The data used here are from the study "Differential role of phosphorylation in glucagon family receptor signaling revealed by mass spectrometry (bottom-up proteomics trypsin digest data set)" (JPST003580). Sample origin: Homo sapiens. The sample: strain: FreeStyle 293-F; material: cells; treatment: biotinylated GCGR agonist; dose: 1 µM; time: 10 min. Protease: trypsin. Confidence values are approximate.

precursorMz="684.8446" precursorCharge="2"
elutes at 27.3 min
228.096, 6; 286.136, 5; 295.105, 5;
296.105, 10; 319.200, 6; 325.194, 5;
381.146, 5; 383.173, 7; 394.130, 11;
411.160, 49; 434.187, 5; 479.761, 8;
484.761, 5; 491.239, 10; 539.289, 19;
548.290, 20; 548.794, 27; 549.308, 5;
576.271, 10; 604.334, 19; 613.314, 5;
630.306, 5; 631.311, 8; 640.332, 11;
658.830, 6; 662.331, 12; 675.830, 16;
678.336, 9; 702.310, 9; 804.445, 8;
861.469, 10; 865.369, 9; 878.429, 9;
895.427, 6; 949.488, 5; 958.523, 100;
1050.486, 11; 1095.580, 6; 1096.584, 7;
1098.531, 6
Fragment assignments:
  319.200 y3 +TAK
  491.239 y5 +GD
  604.334 y6 +I
  804.445 y8 +LS
  861.469 y9 +G
  958.523 y10 +P
  479.761 y10++
  1095.580 y11 +H
  548.290 y11++
  411.160 b3 +[Carbamidomethyl]-SEH
  383.173 b7++
  878.429 b8 +I
  1050.486 b10 +GD
  576.271 b11++ +T
  539.289 y11-H2O++
  675.830 precursor-H2O++
  1096.584 y11 13C
Putative IDs:
1. [Carbamidomethyl]-SEHPGLSIGDTAK | 70%